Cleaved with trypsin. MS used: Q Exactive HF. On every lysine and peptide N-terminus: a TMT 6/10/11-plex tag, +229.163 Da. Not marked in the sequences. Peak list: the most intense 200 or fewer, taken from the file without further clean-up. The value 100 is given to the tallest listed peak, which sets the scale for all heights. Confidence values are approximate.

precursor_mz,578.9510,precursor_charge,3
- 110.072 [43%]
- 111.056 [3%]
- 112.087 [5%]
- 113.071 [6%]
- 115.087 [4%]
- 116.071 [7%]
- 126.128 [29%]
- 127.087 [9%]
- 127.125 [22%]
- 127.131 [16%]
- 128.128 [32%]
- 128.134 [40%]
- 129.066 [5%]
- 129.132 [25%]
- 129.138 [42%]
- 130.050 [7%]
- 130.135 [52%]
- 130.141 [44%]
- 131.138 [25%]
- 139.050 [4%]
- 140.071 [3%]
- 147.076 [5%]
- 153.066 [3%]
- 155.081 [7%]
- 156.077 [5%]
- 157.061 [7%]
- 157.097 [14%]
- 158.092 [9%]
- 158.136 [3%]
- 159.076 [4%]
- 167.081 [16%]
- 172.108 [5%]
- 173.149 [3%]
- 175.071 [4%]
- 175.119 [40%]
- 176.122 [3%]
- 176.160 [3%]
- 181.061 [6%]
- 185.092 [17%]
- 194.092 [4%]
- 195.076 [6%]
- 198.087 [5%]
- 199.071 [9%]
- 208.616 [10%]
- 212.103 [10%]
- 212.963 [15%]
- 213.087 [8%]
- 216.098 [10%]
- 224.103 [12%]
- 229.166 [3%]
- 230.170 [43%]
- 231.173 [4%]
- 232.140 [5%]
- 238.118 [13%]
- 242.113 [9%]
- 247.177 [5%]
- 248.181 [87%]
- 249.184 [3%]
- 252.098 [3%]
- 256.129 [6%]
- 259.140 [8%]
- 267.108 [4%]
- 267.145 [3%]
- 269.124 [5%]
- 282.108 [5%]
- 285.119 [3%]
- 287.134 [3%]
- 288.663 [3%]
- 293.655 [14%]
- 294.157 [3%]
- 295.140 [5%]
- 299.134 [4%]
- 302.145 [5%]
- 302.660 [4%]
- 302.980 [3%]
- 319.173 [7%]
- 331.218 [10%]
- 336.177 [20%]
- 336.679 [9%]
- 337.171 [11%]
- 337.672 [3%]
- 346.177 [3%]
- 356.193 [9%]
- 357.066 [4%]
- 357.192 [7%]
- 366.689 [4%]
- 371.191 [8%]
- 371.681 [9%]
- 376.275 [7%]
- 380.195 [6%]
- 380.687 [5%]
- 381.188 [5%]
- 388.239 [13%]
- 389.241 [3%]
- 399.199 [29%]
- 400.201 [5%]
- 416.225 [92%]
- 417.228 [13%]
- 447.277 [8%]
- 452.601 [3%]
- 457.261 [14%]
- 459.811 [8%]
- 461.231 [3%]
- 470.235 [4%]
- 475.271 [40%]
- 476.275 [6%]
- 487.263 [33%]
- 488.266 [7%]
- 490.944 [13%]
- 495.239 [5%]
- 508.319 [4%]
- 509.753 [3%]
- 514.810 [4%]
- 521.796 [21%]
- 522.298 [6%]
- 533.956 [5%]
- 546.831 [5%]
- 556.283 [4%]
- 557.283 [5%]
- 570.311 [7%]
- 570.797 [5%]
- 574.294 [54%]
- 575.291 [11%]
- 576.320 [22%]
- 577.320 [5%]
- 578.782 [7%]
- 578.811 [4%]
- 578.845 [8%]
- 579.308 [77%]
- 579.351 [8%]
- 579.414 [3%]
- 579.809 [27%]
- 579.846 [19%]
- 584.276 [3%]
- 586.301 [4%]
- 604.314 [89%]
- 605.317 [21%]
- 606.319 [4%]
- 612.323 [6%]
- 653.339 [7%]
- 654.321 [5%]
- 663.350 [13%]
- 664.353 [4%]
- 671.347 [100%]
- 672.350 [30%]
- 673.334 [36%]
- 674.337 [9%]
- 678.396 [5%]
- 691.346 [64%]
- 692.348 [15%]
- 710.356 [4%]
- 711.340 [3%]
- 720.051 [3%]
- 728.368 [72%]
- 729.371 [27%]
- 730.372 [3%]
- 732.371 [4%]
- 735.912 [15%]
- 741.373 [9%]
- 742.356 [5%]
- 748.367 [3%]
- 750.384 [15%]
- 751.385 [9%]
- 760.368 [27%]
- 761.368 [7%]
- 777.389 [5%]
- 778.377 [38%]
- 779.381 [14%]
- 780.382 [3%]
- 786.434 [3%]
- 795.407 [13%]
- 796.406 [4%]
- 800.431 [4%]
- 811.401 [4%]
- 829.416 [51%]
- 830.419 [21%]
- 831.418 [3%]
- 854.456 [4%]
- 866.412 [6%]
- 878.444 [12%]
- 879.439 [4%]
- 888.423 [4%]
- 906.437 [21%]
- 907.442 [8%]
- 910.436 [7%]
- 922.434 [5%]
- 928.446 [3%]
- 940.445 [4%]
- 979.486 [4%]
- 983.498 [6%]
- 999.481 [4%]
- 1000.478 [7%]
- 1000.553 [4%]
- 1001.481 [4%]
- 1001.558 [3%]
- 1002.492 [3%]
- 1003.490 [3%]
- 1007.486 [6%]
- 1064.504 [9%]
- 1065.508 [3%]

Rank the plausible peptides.
1. TGSESSQTGPSAPSGR	very strong, 99%

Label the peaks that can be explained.
y7: 671.347
y4: 416.225
b4: 604.314
y8: 728.368
b5: 691.346
y6: 574.294
reporter ion: 130.135
y9: 829.416
reporter ion: 130.141
whole tag: 230.170
reporter ion: 129.138
b3: 475.271
y1: 175.119
reporter ion: 128.134
b6: 778.377
b5-H2O: 673.334
y5: 487.263
reporter ion: 128.128
y7 iso1: 672.350
y4-NH3: 399.199
reporter ion: 126.128
y8 iso1: 729.371
b6-H2O: 760.368
reporter ion: 129.132
reporter ion: 131.138
reporter ion: 127.125
a4: 576.320
b4 iso1: 605.317
y9 iso1: 830.419
b7: 906.437
y7^2: 336.177
internal PS: 185.092
reporter ion: 127.131
internal PS-H2O: 167.081
a6: 750.384
b5 iso1: 692.348
b3-H2O: 457.261
b6 iso1: 779.381
internal PS-CO: 157.097
y4 iso1: 417.228
a5: 663.350
b2: 388.239
internal TGP-H2O: 238.118
internal GPS-H2O: 224.103
a7: 878.444
y6 iso1: 575.291
y4^2: 208.616
internal SQ: 216.098
b1: 331.218
internal GP-CO: 127.087
internal GPS: 242.113
b9: 1064.504
b5-H2O iso1: 674.337
y7^2 iso1: 336.679
a6 iso1: 751.385
y1-NH3: 158.092
a3: 447.277
b7 iso1: 907.442
internal GP: 155.081
internal SS-H2O: 157.061
y3: 319.173
b6-H2O iso1: 761.368
y7-H2O: 653.339
y5 iso1: 488.266
b3 iso1: 476.275
b8: 1007.486
internal TGP: 256.129
y2: 232.140
internal SS-CO: 147.076
a4 iso1: 577.320
y4-NH3 iso1: 400.201
internal QTG-H2O: 269.124
internal SQ-H2O: 198.087
y3-NH3: 302.145
imm(R-NH3): 112.087
y7-NH3: 654.321
internal TG: 159.076
y6-H2O: 556.283
y8-H2O: 710.356
y10-NH3: 940.445
b4-H2O: 586.301
internal SS: 175.071
y5-NH3: 470.235
b7-H2O: 888.423
a8: 979.486
y9-H2O: 811.401
whole tag iso1: 231.173
a5 iso1: 664.353
a7 iso1: 879.439
b4 iso2: 606.319
b9 iso1: 1065.508
b2 iso1: 389.241
y9 iso2: 831.418
y8 iso2: 730.372
b6 iso2: 780.382
internal QTG: 287.134
y8-NH3: 711.340
y1 iso1: 176.122

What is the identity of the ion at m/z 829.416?
m/z 829.416, ion y9, the last 9 residues (TGPSAPSGR), charge 1+.

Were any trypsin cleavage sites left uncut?
None present.

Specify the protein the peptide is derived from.
Eukaryotic translation initiation factor 4B (EIF4B, A0A5F5PKQ6), residues 381 to 396.

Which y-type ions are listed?
y1, y2, y3, y4, y5, y6, y7, y8 and y9.